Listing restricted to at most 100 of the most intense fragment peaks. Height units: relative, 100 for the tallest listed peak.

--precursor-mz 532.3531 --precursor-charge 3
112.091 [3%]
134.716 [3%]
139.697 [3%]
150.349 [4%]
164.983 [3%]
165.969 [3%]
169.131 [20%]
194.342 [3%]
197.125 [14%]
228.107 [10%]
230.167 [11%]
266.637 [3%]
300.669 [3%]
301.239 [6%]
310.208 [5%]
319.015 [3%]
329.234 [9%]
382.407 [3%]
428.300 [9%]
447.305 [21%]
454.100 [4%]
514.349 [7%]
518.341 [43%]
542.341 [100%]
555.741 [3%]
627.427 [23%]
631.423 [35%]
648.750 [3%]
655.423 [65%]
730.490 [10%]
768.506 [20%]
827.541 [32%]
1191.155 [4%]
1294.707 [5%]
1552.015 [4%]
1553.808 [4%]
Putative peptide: [+229.1629]-VVNIIPVIAK[+229.1629]A (confidence 99%)
Elemental formula: C70[13C]8H137N15[15N]2O17 | Monoisotopic mass: 1594.0587 Da | Mass error: -13.3 ppm | Explained intensity: 85% | Cleavages seen: 9 of 10 | Neutral mass: 1594.037 Da | Residues the ladder does not order: K10-A11
Explained peaks: 169.131 -> internal PV-CO, 197.125 -> internal PV, 230.167 -> cleaved tag, 301.239 -> a1, 310.208 -> internal IPV, 329.234 -> b1, 428.300 -> b2, 447.305 -> y2, 514.349 -> a3, 518.341 -> y3, 542.341 -> b3, 627.427 -> a4, 631.423 -> y4, 655.423 -> b4, 730.490 -> y5, 768.506 -> b5, 827.541 -> y6

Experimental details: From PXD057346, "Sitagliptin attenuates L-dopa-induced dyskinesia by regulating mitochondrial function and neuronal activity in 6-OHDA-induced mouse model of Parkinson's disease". Source organism: Mus musculus. The sample: run type: fraction series; material: striatum; mixed conditions: vehicle + L-dopa and sitagliptin + L-dopa; fraction: fraction 11. Proteolysis was carried out with trypsin. The instrument in this experiment was Orbitrap Exploris 240; ions were fragmented by HCD.